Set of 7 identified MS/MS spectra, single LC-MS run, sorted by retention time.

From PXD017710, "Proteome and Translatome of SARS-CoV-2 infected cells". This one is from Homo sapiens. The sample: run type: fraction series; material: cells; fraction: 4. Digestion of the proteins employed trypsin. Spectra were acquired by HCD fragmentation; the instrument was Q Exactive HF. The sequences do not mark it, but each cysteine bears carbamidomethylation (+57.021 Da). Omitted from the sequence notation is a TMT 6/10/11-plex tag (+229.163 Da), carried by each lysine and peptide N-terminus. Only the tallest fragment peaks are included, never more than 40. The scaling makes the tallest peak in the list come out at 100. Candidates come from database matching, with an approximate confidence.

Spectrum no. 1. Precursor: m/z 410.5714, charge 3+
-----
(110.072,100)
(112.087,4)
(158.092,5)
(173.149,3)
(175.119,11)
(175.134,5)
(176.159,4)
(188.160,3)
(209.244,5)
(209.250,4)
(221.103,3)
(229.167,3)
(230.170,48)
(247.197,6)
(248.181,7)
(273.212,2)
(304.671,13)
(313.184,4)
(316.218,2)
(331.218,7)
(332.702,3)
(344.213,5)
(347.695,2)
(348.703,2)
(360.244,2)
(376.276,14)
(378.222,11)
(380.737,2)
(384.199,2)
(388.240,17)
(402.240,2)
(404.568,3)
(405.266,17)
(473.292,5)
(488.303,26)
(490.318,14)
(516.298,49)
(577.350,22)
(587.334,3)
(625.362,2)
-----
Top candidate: TGQHSNK
Chance of being right: 99%
Mods: only the fixed ones; Measured neutral mass: 1228.692 Da
Ion assignments: 110.072 (Imm-H), 516.298 (b_3), 230.170 (cleaved tag), 488.303 (a_3), 577.350 (y_3), 388.240 (b_2), 376.276 (y_1), 490.318 (y_2), 331.218 (b_1), 473.292 (y_2-17), 404.568 (precursor-18(3+)), 348.703 (y_4-18(2+)), 360.244 (a_2)

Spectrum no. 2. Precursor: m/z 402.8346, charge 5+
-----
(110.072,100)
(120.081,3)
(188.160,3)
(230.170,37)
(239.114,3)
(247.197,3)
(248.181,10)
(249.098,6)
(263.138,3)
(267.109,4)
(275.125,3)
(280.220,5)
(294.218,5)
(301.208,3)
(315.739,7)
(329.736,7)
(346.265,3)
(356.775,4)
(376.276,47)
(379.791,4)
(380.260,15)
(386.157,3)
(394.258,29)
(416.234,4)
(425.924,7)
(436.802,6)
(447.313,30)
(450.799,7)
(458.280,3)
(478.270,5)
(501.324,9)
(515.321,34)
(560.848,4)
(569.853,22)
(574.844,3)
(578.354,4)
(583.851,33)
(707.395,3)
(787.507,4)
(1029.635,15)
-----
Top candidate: KAEIEHHEMAK
Chance of being right: 99%
Mods: only the fixed ones; Measured neutral mass: 2009.137 Da
Ion assignments: 110.072 (Imm-H), 376.276 (y_1), 230.170 (cleaved tag), 515.321 (b_5(2+)), 583.851 (b_6(2+)), 447.313 (y_2), 394.258 (b_3(2+)), 1029.635 (b_5), 450.799 (b_4(2+)), 329.736 (b_2(2+)), 249.098 (internal EH-18), 478.270 (b_8(3+)), 294.218 (b_1(2+)), 267.109 (internal EH), 578.354 (y_3), 787.507 (b_3), 574.844 (b_6-18(2+)), 239.114 (internal EH-28), 707.395 (y_4), 275.125 (internal HH)

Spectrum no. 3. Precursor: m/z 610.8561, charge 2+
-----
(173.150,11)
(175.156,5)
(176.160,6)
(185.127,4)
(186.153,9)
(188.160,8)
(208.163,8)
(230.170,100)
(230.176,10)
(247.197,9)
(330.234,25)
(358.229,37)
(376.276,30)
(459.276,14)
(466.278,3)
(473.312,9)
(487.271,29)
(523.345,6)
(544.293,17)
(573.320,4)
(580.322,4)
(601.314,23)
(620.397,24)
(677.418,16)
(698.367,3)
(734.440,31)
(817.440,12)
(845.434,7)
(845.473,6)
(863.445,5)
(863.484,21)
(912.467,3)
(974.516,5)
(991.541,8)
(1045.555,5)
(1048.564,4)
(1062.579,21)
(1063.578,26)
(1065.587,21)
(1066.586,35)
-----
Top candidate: QEGGPFK
Chance of being right: 99%
Mods: only the fixed ones; Measured neutral mass: 1219.698 Da
Ion assignments: 230.170 (cleaved tag), 358.229 (b_1), 734.440 (y_5), 376.276 (y_1), 487.271 (b_2), 330.234 (a_1), 620.397 (y_3), 601.314 (b_4), 863.484 (y_6), 544.293 (b_3), 677.418 (y_4), 459.276 (a_2), 817.440 (a_6), 845.434 (b_6), 845.473 (y_6-18), 523.345 (y_2), 573.320 (a_4), 698.367 (b_5)

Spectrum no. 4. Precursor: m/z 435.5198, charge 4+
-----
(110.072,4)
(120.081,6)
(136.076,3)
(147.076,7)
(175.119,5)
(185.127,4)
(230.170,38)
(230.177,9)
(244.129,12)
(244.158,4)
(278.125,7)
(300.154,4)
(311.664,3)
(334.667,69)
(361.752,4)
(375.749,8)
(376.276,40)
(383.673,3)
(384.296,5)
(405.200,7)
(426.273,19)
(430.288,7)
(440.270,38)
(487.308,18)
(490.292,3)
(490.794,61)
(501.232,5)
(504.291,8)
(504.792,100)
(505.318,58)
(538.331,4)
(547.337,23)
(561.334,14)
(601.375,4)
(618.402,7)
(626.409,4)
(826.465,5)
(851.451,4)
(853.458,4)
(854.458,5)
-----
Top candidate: YKEELIEK
Chance of being right: 99%
Mods: only the fixed ones; Measured neutral mass: 1738.050 Da
Ion assignments: 504.792 (b_4(2+)), 505.318 (y_2), 376.276 (y_1), 440.270 (b_3(2+)), 230.170 (cleaved tag), 487.308 (y_2-18), 561.334 (b_5(2+)), 375.749 (b_2(2+)), 618.402 (y_3), 244.158 (y_2-18(2+)), 601.375 (y_3-17), 136.076 (Imm-Y)

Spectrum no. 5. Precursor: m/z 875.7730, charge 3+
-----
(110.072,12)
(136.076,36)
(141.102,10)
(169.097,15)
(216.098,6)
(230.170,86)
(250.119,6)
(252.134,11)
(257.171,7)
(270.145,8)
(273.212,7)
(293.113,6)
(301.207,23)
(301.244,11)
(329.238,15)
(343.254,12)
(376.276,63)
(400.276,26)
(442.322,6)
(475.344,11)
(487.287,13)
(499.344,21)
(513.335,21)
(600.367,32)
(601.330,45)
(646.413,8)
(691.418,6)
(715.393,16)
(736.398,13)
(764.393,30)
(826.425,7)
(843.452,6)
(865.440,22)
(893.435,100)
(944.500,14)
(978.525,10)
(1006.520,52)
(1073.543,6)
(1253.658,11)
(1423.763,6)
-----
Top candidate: AWNYELPATNYETQDSHK
Chance of being right: 99%
Mods: only the fixed ones; Measured neutral mass: 2624.297 Da
Ion assignments: 893.435 (b_5), 230.170 (cleaved tag), 376.276 (y_1), 1006.520 (b_6), 601.330 (b_3), 136.076 (Imm-Y), 600.367 (y_3), 764.393 (b_4), 301.207 (b_1), 865.440 (a_5), 513.335 (y_2), 715.393 (y_4), 169.097 (internal PA), 944.500 (y_6), 736.398 (a_4), 487.287 (b_2), 110.072 (Imm-H), 252.134 (internal PAT-18), 141.102 (internal PA-28), 978.525 (a_6), 270.145 (internal PAT), 257.171 (y_2(2+)), 273.212 (a_1), 826.425 (y_5-17), 1073.543 (y_7), 216.098 (internal TN), 843.452 (y_5), 293.113 (internal YE)
Apparently also in the isolation window: VAVFTENASEVK (2+, m/z 876.50): 400.276 (b_2), 475.344 (y_2), 499.344 (b_3), 646.413 (b_4), 691.418 (y_4), 1253.658 (y_9), 1423.763 (y_11)

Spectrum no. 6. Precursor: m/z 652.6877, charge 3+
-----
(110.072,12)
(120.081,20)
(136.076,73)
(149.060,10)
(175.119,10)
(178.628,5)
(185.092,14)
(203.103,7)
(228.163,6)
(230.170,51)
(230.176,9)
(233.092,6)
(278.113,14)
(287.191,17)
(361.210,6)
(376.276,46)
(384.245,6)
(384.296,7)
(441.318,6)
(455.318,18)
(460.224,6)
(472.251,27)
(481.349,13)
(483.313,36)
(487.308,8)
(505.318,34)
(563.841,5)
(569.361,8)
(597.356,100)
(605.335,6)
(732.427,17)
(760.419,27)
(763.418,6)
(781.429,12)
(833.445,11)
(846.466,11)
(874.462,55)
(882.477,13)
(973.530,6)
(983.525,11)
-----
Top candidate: GPVNYNVTTEFEK
Chance of being right: 99%
Mods: only the fixed ones; Measured neutral mass: 1955.041 Da
Ion assignments: 597.356 (b_4), 136.076 (Imm-Y), 874.462 (b_6), 230.170 (cleaved tag), 376.276 (y_1), 483.313 (b_3), 505.318 (y_2), 760.419 (b_5), 120.081 (Imm-F), 455.318 (a_3), 732.427 (a_5), 287.191 (b_1), 278.113 (internal NY), 185.092 (internal TT-18), 882.477 (y_5), 781.429 (y_4), 983.525 (y_6), 846.466 (a_6), 487.308 (y_2-18), 569.361 (a_4), 203.103 (internal TT), 763.418 (y_4-18), 973.530 (b_7), 384.245 (b_2)

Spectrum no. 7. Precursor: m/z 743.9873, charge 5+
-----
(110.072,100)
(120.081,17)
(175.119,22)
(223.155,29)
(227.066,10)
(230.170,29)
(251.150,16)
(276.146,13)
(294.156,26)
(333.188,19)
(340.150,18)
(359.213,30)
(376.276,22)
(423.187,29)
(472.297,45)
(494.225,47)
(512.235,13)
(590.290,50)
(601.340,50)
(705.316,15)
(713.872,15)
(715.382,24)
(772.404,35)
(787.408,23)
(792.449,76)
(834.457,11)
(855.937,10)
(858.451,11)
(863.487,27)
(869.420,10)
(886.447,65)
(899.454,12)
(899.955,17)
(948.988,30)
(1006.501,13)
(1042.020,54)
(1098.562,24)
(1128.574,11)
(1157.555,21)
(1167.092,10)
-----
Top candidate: ELENGNLEVGVHIADVSHFIRPGNALDQESAR
Chance of being right: 99%
Mods: only the fixed ones; Measured neutral mass: 3714.900 Da
Ion assignments: 110.072 (Imm-H), 886.447 (b_6), 1042.020 (y_19(2+)), 601.340 (b_3), 590.290 (y_5), 472.297 (b_2), 772.404 (b_5), 359.213 (b_1), 948.988 (y_17(2+)), 223.155 (internal HI-28), 230.170 (cleaved tag), 294.156 (internal GVH), 715.382 (b_4), 1098.562 (y_20(2+)), 787.408 (y_14(2+)), 175.119 (y_1), 1157.555 (y_11), 333.188 (y_3), 120.081 (Imm-F), 899.955 (y_16(2+) 13C), 251.150 (internal HI), 705.316 (y_6), 713.872 (y_13(2+)), 1006.501 (y_18(2+)), 899.454 (y_16(2+)), 858.451 (a_6), 1128.574 (b_8), 855.937 (y_15(2+)), 869.420 (b_6-17), 1167.092 (y_21(2+))